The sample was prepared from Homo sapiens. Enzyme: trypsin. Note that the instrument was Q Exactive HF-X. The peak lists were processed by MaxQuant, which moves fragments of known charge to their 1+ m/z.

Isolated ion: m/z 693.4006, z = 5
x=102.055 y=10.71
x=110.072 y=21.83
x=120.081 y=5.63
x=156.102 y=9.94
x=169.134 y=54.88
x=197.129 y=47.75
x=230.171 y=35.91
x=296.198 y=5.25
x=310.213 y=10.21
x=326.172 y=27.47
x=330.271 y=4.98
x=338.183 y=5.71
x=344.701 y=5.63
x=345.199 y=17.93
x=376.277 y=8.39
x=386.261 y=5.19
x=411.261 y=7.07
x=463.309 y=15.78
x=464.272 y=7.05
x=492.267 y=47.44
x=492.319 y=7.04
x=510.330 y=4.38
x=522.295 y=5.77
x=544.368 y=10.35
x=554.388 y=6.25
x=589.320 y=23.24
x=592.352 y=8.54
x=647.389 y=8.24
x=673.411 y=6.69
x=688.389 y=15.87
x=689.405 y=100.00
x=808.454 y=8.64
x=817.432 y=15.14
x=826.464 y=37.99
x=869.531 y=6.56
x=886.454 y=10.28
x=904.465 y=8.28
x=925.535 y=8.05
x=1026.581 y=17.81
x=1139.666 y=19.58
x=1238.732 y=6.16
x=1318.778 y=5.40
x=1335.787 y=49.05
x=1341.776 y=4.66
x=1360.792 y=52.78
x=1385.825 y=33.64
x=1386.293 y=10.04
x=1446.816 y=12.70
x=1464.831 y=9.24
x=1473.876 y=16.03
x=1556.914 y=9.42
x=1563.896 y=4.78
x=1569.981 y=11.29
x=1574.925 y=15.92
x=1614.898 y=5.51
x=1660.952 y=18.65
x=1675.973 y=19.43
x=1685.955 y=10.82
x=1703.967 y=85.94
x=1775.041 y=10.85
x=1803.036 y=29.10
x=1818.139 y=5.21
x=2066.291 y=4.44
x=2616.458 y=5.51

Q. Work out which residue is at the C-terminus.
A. Lysine [K].

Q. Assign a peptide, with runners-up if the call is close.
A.
1. [TMT6plex]-DFPVESVK[TMT6plex]LTEVPVEPVLTVHPESK[TMT6plex] (confident)

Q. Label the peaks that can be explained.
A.
E immonium: 102.055
H immonium: 110.072
F immonium: 120.081
internal PV-CO: 169.134
internal PV: 197.129
whole tag: 230.171
internal VPV: 296.198
internal PVL: 310.213
internal PVE: 326.172
internal TVH: 338.183
b(1): 345.199
y(1): 376.277
internal PVLT: 411.261
y(2): 463.309
a(2): 464.272
b(2): 492.267
internal PVLTV: 510.330
internal PVEPV: 522.295
internal SVK[TMT6plex]: 544.368
b(3): 589.320
y(3): 592.352
internal PVLTVH: 647.389
internal ESVK[TMT6plex]: 673.411
b(4): 688.389
y(4): 689.405
y(5)-H2O: 808.454
b(5): 817.432
y(5): 826.464
internal PVESVK[TMT6plex]: 869.531
b(6)-H2O: 886.454
b(6): 904.465
y(6): 925.535
y(7): 1026.581
y(8): 1139.666
y(9): 1238.732
y(10): 1335.787
b(8): 1360.792
y(11)-H2O: 1446.816
y(11): 1464.831
b(9): 1473.876
b(10)-H2O: 1556.914
y(12): 1563.896
b(10): 1574.925
y(13): 1660.952
a(11): 1675.973
b(11)-H2O: 1685.955
b(11): 1703.967
a(12): 1775.041
b(12): 1803.036

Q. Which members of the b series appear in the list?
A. b1, b2, b3, b4, b5, b6, b8, b9, b10, b11 and b12.

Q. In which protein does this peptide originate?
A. Pinin (PNN, Q9H307), residues 529 to 553.

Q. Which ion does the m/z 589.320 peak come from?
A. For m/z 589.320, the assignment is b(3): the first 3 residues (DFP), charge 1+.